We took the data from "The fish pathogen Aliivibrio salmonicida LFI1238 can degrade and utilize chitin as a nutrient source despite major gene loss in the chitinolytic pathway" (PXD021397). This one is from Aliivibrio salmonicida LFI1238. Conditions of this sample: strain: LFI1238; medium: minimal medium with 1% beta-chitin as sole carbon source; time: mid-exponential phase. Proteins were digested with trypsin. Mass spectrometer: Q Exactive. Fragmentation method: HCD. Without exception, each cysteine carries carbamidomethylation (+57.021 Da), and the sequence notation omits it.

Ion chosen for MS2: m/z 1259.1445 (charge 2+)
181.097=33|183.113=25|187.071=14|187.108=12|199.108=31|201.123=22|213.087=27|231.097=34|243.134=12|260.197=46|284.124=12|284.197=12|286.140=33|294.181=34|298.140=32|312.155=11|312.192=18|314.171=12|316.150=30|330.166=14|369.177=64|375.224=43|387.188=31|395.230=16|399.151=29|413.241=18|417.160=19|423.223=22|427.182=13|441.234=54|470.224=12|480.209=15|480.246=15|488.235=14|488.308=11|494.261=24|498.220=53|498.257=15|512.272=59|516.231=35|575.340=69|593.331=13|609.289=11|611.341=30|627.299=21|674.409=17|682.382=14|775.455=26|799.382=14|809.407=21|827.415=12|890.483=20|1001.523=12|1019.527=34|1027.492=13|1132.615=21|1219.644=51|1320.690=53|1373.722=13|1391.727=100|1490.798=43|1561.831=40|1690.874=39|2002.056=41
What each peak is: 1391.73 (y13), 575.34 (y5), 369.18 (b4-H2O), 512.27 (internal PTIEA), 441.23 (internal EPTI), 1320.69 (y12), 498.22 (b5-H2O), 1219.64 (y11), 260.20 (y2), 375.22 (y3), 1490.80 (y14), 2002.06 (y19), 1561.83 (y15), 1690.87 (y16), 516.23 (b5), 1019.53 (y9), 294.18 (internal PTI-H2O), 231.10 (internal TE), 181.10 (internal PT-H2O), 286.14 (b3), 298.14 (internal DVT-H2O), 387.19 (b4), 199.11 (internal PT), 316.15 (internal DVT), 611.34 (internal PTIEAV), 213.09 (internal TE-H2O), 775.46 (y7), 183.11 (internal VT-H2O), 201.12 (internal VT), 1132.62 (y10), 809.41 (b8-H2O), 890.48 (y8), 312.19 (internal PTI), 413.24 (internal IEAV), 674.41 (y6), 488.24 (a5), 330.17 (internal VTE), 187.07 (b2), 1027.49 (b10), 1373.72 (y13-H2O), 314.17 (internal IEA), 827.42 (b8), 243.13 (internal IE), 187.11 (internal VS), 488.31 (y4), 312.16 (internal VTE-H2O)
Call: ADVTEPTIEAVATSIEDTVSIDIK
Estimated probability: 99%
PTMs: none; Elemental formula: C108H181N25O43; Calculated mass: 2516.2745 Da; Error: -0.0 ppm; Matched intensity: 84%; Bonds covered: 19 of 23; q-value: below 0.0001; Residues the ladder does not order: A1-D2, P6-I8, I23-K24